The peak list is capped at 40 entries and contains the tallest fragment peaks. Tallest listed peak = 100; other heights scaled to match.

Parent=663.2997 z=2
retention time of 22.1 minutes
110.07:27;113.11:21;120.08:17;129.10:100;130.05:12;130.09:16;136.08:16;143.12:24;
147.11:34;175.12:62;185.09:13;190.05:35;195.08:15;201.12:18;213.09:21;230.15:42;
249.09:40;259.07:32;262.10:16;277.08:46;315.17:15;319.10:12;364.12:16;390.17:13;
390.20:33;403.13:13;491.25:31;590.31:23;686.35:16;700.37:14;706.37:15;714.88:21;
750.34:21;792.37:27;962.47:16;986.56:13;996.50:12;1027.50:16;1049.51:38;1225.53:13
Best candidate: M[+15.9949]ESGLSDVTKDQ
ID confidence: confident
Mods: oxidation on M1 | Formula: C52H88N14O24S | Monoisotopic mass: 1324.5817 Da | Matched intensity: 37% | Protein match: Protein THEM6 (THEM6, Q8WUY1) | Organism: Homo sapiens | Precursor neutral mass: 1324.585 Da
Peaks accounted for: 130.05 = y1-NH3+, 213.09 = b2-CH4SO+, 249.09 = a2+, 259.07 = b2-H2O+, 262.10 = y2+, 277.08 = b2+, 364.12 = b3+, 390.20 = y3+, 403.13 = b4-H2O+, 491.25 = y4+, 590.31 = y5+, 792.37 = y7+, 962.47 = y9+, 1049.51 = y10+

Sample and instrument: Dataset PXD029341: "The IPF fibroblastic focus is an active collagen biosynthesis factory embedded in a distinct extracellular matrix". The biological source of the sample is Homo sapiens. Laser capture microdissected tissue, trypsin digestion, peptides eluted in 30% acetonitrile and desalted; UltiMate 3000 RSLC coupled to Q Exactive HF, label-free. Experimental condition: material: lung tissue, laser capture microdissected; clinical group: non-fibrotic control. Protease for the digest: trypsin. The fragmentation method was HCD, and the measurements were made on Q Exactive HF.